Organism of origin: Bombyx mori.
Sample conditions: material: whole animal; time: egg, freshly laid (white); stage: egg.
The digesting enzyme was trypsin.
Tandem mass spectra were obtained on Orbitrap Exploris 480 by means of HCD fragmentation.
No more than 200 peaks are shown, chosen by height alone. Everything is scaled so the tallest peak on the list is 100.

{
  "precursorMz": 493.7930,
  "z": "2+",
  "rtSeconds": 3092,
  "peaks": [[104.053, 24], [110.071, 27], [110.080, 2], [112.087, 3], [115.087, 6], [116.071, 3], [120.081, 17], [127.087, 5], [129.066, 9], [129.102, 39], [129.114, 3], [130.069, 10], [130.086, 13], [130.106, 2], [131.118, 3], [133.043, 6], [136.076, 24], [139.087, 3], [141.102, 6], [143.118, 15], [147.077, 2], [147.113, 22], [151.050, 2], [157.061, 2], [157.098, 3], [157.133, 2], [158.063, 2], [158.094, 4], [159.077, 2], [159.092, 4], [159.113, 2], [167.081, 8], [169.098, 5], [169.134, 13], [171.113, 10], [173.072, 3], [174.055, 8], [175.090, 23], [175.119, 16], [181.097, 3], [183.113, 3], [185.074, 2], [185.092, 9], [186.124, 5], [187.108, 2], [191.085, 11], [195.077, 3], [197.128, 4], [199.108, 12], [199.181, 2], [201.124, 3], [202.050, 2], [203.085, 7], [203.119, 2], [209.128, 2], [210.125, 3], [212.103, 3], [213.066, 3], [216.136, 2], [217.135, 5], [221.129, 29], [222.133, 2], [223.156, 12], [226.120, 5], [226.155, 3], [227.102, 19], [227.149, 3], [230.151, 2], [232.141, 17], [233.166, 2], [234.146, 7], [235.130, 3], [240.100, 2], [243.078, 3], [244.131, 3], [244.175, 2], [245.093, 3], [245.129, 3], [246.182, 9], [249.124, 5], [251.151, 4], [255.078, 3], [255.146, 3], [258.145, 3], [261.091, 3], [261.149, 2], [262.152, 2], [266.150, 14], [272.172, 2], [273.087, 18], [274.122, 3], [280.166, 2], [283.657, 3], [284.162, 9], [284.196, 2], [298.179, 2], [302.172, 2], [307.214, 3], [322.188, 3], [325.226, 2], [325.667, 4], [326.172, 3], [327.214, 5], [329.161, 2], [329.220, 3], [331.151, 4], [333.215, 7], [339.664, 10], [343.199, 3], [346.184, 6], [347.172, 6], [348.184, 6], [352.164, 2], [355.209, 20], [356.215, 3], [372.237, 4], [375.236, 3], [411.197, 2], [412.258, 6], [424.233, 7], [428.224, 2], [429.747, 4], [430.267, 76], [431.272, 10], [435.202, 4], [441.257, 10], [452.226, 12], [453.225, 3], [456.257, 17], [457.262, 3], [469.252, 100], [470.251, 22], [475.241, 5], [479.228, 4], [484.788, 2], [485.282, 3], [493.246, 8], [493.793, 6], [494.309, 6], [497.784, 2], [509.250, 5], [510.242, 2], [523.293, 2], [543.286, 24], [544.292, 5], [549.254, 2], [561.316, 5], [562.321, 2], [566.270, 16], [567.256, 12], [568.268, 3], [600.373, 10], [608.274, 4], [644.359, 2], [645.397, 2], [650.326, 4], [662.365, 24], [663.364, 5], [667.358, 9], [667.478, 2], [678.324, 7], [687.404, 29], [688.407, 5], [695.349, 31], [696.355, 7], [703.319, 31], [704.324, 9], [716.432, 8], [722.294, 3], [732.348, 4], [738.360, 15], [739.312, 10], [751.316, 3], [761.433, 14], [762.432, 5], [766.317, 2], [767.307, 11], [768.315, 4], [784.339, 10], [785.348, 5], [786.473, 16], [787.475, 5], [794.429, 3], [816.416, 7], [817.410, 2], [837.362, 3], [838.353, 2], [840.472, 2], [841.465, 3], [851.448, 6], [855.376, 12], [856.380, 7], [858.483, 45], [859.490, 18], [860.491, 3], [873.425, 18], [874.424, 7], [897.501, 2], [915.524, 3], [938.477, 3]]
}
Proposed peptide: KPVTWLSR [0.90]
PTMs: none | Precursor error: +0.6 ppm | Share of listed intensity explained: 12% | Bond coverage: 6 of 7 | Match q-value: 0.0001 | Protein match: Ras-related protein Rab-8A (732877, A0A8R2GDM6) | Residues: 200-207 | Precursor neutral mass: 985.571 Da | Order not shown by the fragments: L6-S7
Annotation: 112.087 = imm. R-NH3; 129.114 = imm. R; 158.094 = y(1)-NH3; 159.092 = imm. W; 175.119 = y(1); 209.128 = b(2)-NH3; 226.155 = b(2); 307.214 = b(3)-H2O; 325.226 = b(3); 375.236 = y(3); 429.747 = y(7)^2+; 484.788 = p-H2O^2+; 485.282 = p-NH3^2+; 493.793 = p^2+; 561.316 = y(4); 562.321 = y(4) 13C; 644.359 = y(5)-H2O; 662.365 = y(5); 663.364 = y(5) 13C; 761.433 = y(6); 762.432 = y(6) 13C; 840.472 = y(7)-H2O; 841.465 = y(7)-NH3; 858.483 = y(7); 859.490 = y(7) 13C; 860.491 = y(7) 13C2
Likely also present: LGLC[Carbamidomethyl]SPSPR [z=2] - 171.113 = b(2); 272.172 = y(2); 284.196 = b(3); 456.257 = y(4); 543.286 = y(5); 703.319 = y(6); 873.425 = y(8)